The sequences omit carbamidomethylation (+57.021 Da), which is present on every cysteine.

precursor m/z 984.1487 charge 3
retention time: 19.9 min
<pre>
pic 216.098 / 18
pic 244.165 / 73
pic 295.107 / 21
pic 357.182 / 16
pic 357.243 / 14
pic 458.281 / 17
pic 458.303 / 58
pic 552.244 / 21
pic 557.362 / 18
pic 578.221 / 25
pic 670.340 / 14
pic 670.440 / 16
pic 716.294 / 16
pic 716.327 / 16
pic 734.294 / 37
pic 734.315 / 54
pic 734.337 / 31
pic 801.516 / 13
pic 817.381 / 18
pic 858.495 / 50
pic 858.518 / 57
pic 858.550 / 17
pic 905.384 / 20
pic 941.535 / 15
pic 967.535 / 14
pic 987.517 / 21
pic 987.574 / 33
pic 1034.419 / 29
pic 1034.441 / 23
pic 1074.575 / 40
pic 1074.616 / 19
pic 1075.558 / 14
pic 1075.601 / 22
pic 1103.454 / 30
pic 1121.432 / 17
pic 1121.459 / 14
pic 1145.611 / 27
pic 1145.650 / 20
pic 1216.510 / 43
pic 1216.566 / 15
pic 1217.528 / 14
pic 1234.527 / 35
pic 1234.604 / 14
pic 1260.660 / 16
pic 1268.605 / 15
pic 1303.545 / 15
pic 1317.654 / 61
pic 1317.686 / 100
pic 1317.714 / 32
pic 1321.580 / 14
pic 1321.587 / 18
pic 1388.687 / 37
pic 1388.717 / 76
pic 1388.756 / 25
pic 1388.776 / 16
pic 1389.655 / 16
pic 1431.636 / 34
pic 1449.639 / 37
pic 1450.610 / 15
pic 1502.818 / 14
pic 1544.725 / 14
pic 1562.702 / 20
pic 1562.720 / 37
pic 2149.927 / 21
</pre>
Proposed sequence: FM(+15.99)GPEGVGNESISQIAGDASEGMLVTLPK (confident, 99%)
Molecular formula: C126H204N32O45S2 | Calculated mass: 2949.4100 Da | Explained intensity: 59% | Bonds covered: 22 of 28 | Protein match: Branched-chain amino acid ABC transporter substrate-binding protein (YA0595_17825, A0AAW4E0Z7) | Organism: Pseudomonas syringae | Precursor neutral mass: 2949.424 Da | Residues whose order the peaks leave open: F1-M2, G3-E5, G6-V7, G8-N9, P28-K29
Ions assigned:
1317.686 y13+
1388.717 y14+
244.165 y2+
458.303 y4+
858.518 y8+
734.315 b7+
1216.510 b12-H2O+
1074.575 y10+
1449.639 b14+
1562.720 b15+
1234.527 b12+
1431.636 b14-H2O+
987.574 y9+
1103.454 b11-H2O+
1034.419 b10+
1145.611 y11+
578.221 b5+
2149.927 b22+
295.107 b2+
905.384 b9+
557.362 y5+
216.098 internal SQ
670.440 y6+
716.294 b7-H2O+
1260.660 y12+
1303.545 b13-H2O+
1217.528 b12-NH3+
357.243 y3+
1544.725 b15-H2O+
1321.580 b13+
1121.459 b11+

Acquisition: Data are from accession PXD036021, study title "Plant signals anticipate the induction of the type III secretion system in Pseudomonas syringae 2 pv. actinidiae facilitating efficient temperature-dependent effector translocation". The material is from Pseudomonas syringae. Enzyme: trypsin. The instrument in this experiment was TripleTOF 5600.